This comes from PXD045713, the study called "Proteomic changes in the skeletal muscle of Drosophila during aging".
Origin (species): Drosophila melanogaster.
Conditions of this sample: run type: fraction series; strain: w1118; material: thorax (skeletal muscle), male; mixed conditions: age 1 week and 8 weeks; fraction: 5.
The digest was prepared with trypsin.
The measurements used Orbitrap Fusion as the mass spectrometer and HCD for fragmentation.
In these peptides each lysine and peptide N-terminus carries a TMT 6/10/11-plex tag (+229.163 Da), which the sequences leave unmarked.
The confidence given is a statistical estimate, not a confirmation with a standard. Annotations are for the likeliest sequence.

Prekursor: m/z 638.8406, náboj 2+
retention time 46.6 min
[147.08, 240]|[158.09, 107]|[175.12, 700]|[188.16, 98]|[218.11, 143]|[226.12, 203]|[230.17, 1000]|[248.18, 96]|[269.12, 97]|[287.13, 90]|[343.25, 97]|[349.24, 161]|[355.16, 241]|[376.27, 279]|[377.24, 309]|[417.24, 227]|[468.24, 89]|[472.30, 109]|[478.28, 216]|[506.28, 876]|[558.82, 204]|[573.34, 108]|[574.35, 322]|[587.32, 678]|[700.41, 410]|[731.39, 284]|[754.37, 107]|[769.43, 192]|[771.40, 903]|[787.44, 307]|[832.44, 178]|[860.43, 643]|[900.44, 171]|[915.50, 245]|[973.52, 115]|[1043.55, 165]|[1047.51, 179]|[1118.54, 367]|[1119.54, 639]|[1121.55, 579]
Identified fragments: y1 175.12 | y3 417.24 | y6 771.40 | y7 900.44 | b1 377.24 | b2 506.28 | b4 731.39 | b5 860.43 | b6 973.52 | y1-NH3 158.09 | y2-NH3 287.13 | y6-NH3 754.37 | a1 349.24 | a2 478.28 | a5 832.44 | internal PQ 226.12 | internal EPQ 355.16 | internal PQEI 468.24 | cleaved tag 230.17
Call: FEPQEIER
Conf.: very strong, 99%
Next best: -
Mods: only the fixed ones; Formula: C54[13C]4H90N13[15N]O18; Monoisotopic mass: 1275.6662 Da; Bond coverage: 6 of 7; From protein: Structural maintenance of chromosomes protein (SMC1, Q9VCD8); Residues: 625-632; Observed mass: 1275.667 Da